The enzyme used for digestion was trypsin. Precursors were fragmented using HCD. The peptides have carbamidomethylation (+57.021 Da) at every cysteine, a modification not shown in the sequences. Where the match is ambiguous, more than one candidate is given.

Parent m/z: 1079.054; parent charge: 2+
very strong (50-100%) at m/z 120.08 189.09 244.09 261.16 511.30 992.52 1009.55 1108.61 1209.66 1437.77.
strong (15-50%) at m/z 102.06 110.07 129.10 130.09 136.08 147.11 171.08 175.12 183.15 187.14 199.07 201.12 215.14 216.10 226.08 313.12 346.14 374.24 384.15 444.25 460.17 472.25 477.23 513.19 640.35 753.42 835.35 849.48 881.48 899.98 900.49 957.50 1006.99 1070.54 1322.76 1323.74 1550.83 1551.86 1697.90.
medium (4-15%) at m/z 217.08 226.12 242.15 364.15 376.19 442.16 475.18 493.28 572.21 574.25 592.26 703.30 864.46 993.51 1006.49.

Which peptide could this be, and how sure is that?
NEN[+0.9840]TFLDLTVQQIEHLNK (very high, 99%)

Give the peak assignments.
immonium F = 120.08, b2 = 244.09, y10 = 1209.66, y12 = 1437.77, y4 = 511.30, y2 = 261.16, y9 = 1108.61, y8 = 1009.55, N[+0.9840]T-CO internal = 189.09, y8-NH3 = 992.52, y5 = 640.35, y1 = 147.11, precursor-NH3²⁺ = 1070.54, y11 = 1322.76, a2 = 216.10, y1-H2O = 129.10, y15²⁺ 13C = 900.49, y6 = 753.42, y16²⁺ = 957.50, y7 = 881.48, b2-H2O = 226.08, N[+0.9840]T-H2O internal = 199.07, LT-CO internal = 187.14, y13 = 1550.83, y1-NH3 = 130.09, immonium H = 110.07, y15²⁺ = 899.98, y3 = 374.24, y14 = 1697.90, immonium E = 102.06, LT internal = 215.14, N[+0.9840]TF-H2O internal = 346.14, TV internal = 201.12, N[+0.9840]TFL internal = 477.23, b7 = 835.35, b4 = 460.17, b6-NH3 = 703.30, FLD internal = 376.19, IEHL internal = 493.28, N[+0.9840]T internal = 217.08, b4-H2O = 442.16, QI internal = 242.15, N[+0.9840]TF internal = 364.15, y7-NH3 = 864.46

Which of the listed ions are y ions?
y1, y2, y3, y4, y5, y6, y7, y8, y9, y10, y11, y12, y13, y14, y15 and y16.

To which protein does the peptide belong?
UTP--glucose-1-phosphate uridylyltransferase (UGP2, Q16851), residues 134 to 151.

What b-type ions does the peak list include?
b2, b4 and b7.